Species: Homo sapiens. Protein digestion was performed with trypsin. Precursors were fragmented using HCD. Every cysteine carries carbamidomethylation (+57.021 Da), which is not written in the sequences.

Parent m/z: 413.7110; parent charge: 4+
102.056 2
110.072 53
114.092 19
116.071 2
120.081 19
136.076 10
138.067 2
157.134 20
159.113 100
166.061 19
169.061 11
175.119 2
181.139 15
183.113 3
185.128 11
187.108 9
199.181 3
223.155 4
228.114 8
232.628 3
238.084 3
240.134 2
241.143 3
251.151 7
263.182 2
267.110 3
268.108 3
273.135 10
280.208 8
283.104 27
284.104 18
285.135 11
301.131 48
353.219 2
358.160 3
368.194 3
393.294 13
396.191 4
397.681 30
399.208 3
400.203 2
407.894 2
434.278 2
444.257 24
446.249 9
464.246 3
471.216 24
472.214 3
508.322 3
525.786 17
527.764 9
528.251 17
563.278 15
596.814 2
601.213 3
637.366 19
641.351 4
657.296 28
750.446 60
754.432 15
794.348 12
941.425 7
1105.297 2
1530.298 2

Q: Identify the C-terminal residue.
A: R, that is, arginine.

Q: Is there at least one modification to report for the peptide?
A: No, none.

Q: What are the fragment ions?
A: 175.119 y1 +R, 399.208 y3 +HS, 528.251 y4 +E, 657.296 y5 +E, 794.348 y6 +H, 397.681 y6²⁺, 941.425 y7 +F, 471.216 y7²⁺, 527.764 y8²⁺ +I, 563.278 y9²⁺ +A, 169.061 b2-H2O, 283.104 b3-H2O, 396.191 b4-H2O, 102.056 a1, 110.072 imm H, 120.081 imm F

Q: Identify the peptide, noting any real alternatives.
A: EGNLIAIFHEEHSR
Estimated probability: 0.99

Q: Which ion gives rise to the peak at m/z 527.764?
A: The ion y8²⁺ gives the peak at m/z 527.764; it corresponds to the last 8 residues (IFHEEHSR), charge 2+.

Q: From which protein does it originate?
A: Dynamin-binding protein (DNMBP, Q6XZF7), residues 1214 to 1227.

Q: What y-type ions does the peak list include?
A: y1, y3, y4, y5, y6, y7, y8 and y9.

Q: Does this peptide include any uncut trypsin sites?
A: Missed sites: 0.